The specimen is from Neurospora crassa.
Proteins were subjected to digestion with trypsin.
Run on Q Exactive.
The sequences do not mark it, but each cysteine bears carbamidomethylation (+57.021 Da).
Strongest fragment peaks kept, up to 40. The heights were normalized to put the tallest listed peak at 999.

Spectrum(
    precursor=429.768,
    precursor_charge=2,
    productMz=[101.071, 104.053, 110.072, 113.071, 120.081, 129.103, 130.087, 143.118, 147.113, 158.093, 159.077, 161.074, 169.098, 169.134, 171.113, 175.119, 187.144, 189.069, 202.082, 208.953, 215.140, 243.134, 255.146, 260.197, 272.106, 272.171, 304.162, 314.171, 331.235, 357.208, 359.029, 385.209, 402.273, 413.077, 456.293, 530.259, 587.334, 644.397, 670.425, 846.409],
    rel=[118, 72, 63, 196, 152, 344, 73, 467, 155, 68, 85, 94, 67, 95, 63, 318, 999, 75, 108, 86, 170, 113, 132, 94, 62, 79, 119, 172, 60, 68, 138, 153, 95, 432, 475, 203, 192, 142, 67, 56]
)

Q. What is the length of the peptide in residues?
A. Residue count: 8.

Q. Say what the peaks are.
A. y1 (147.113), y2 (260.197), y3 (331.235), y4 (402.273), y6 (644.397), b2 (215.140), y1-H2O (129.103), y1-NH3 (130.087), a2 (187.144), int LEA (314.171), int LEAA (385.209)

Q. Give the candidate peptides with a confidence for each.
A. TLLEAAIK
Chance of being right: 0.99
Runners-up: none

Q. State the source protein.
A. Malate dehydrogenase (tca-16, U9WGI5), residues 304 to 311.

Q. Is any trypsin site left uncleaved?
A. Count: 0.

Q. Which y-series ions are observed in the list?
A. y1, y2, y3, y4 and y6.